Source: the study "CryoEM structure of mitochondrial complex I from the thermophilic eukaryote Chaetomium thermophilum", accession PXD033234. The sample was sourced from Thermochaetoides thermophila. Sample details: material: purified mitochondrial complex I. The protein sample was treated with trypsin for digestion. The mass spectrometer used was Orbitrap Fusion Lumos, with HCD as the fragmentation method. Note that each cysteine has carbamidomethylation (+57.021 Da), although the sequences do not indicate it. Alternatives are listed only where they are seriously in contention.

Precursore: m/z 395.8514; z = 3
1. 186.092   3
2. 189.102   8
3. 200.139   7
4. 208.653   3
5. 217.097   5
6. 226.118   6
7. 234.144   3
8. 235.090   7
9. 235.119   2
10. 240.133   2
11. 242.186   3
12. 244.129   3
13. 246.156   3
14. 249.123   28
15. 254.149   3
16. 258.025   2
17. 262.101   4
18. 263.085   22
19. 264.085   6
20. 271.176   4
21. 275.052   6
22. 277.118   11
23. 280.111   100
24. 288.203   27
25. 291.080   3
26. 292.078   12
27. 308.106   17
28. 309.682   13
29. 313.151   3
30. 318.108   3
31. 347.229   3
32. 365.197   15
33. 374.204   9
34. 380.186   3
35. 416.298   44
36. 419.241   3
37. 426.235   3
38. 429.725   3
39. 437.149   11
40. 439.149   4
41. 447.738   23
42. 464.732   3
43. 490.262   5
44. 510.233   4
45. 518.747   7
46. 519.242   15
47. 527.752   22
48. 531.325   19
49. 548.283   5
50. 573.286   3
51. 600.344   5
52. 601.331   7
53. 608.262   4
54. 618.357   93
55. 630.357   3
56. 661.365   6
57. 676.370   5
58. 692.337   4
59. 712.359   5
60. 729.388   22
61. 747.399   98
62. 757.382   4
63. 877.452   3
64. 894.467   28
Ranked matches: {"MCFESDKIR": "confident, 99%"}
Modifications: only the fixed ones | Theoretical neutral mass: 1184.5318 Da | Error: +0.5 ppm | Cleavages seen: 7 of 8 | Protein match: L-type lectin-like domain-containing protein (CTHT_0024750, G0S5M0) | Location: 199-207 | Neutral mass: 1184.532 Da | Order taken from the database: I8-R9
Fragment assignments:
| m/z | ion |
|---|---|
| 200.139 | y3-NH3^2 |
| 208.653 | y3^2 |
| 242.186 | int(KI) |
| 244.129 | int(DK) |
| 249.123 | int(FE-CO) |
| 264.085 | a2 |
| 271.176 | y2-NH3 |
| 277.118 | int(FE) |
| 280.111 | int(CF-CO) |
| 288.203 | y2 |
| 292.078 | b2 |
| 308.106 | int(CF) |
| 309.682 | y5^2 |
| 365.197 | y6-H2O^2 |
| 374.204 | y6^2 |
| 416.298 | y3 |
| 437.149 | int(CFE) |
| 439.149 | b3 |
| 447.738 | y7^2 |
| 518.747 | y8-H2O^2 |
| 519.242 | y8-NH3^2 |
| 527.752 | y8^2 |
| 531.325 | y4 |
| 600.344 | y5-H2O |
| 601.331 | y5-NH3 |
| 618.357 | y5 |
| 729.388 | y6-H2O |
| 747.399 | y6 |
| 894.467 | y7 |